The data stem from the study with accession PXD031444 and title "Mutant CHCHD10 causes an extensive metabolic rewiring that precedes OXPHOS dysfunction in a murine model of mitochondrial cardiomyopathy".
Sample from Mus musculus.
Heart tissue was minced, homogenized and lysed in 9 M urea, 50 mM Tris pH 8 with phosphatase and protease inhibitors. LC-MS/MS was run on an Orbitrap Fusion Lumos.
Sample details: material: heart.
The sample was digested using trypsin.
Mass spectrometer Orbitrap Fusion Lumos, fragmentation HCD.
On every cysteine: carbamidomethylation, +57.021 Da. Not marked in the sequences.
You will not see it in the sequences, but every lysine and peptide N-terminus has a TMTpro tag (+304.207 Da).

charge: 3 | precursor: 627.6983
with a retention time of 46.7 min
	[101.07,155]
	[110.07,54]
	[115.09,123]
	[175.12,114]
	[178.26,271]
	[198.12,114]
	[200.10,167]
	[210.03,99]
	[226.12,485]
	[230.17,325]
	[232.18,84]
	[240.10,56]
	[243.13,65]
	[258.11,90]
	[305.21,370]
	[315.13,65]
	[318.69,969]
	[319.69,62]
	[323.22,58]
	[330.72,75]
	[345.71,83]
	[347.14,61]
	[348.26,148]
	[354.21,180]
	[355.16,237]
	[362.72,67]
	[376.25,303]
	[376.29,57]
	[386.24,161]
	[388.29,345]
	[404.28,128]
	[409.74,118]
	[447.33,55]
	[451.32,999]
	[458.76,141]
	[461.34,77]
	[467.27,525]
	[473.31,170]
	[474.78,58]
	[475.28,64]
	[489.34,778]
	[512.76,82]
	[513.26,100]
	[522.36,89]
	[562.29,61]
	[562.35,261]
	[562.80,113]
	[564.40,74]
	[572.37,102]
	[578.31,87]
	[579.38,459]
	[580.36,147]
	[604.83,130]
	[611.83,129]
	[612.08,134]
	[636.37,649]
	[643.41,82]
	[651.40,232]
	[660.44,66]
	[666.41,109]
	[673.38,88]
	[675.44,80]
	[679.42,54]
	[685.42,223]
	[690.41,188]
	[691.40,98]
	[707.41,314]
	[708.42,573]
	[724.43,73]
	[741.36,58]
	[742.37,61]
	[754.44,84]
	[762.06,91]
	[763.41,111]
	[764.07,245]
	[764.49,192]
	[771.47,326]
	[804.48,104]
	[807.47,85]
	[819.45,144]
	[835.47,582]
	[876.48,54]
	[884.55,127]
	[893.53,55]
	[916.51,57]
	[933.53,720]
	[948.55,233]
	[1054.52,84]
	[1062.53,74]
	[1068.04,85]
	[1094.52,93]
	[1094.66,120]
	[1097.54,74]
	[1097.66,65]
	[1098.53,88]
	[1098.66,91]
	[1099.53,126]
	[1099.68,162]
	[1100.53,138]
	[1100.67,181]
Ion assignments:
451.32 → y1
579.38 → y2
708.42 → y3
933.53 → y5
467.27 → y5^2
376.25 → b1
489.34 → b2
636.37 → b3
707.41 → b4
835.47 → b5
948.55 → b6
562.35 → y2-NH3
690.41 → y3-H2O
691.40 → y3-NH3
345.71 → y3-H2O^2
819.45 → y4-NH3
409.74 → y4-H2O^2
916.51 → y5-NH3
458.76 → y5-NH3^2
572.37 → b3-CH4SO
643.41 → b4-CH4SO
771.47 → b5-CH4SO
884.55 → b6-CH4SO
348.26 → a1
461.34 → a2
679.42 → a4
807.47 → a5
198.12 → int. PQ-CO
200.10 → int. AQ
226.12 → int. PQ
240.10 → int. QE-H2O
258.11 → int. QE
347.14 → int. M[Oxidation]AQ
355.16 → int. PQE
101.07 → immonium Q
305.21 → intact tag
Candidates:
- AIM[Oxidation]AQLPQEQK (0.99)
PTMs: oxidation on M3
Error: +2.3 ppm
Bond coverage: 9 of 10
From protein: Catenin alpha-1 (Ctnna1, P26231)
Protein positions: 671-681
Organism: Mus musculus
Observed mass: 1880.073 Da
Order not shown by the fragments: P7-Q8